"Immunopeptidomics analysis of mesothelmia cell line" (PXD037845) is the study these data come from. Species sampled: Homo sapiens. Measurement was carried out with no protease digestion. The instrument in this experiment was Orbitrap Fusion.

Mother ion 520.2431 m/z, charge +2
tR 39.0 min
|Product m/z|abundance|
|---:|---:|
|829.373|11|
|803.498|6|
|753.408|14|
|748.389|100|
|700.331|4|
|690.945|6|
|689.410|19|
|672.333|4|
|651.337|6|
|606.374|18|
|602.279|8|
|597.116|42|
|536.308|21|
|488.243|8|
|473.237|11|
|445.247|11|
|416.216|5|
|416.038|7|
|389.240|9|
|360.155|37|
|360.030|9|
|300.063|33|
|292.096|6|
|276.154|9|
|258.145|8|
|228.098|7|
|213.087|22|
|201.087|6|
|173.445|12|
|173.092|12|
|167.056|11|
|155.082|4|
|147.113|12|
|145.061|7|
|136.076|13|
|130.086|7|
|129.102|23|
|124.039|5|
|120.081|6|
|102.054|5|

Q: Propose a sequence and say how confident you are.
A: SGM(ox)PDFLEK
Confidence: secure

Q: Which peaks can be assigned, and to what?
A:
- 102.054: imm(E)
- 120.081: imm(F)
- 129.102: y1-18
- 130.086: y1-17
- 145.061: b2
- 147.113: y1
- 228.098: b3-64
- 258.145: y2-18
- 276.154: y2
- 292.096: b3
- 360.155: int PDF
- 389.240: y3
- 473.237: int PDFL
- 488.243: parent-64^2+
- 536.308: y4
- 602.279: int PDFLE
- 651.337: y5
- 700.331: b7-64
- 748.389: y6
- 829.373: b8-64

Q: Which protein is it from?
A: StAR-related lipid transfer protein 7, mitochondrial (STARD7, Q9NQZ5), residues 309 to 317.

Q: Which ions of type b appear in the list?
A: b2 and b3.

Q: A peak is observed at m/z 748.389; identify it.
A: Peak m/z 748.389 -> y6: the last 6 residues (PDFLEK), charge 1+.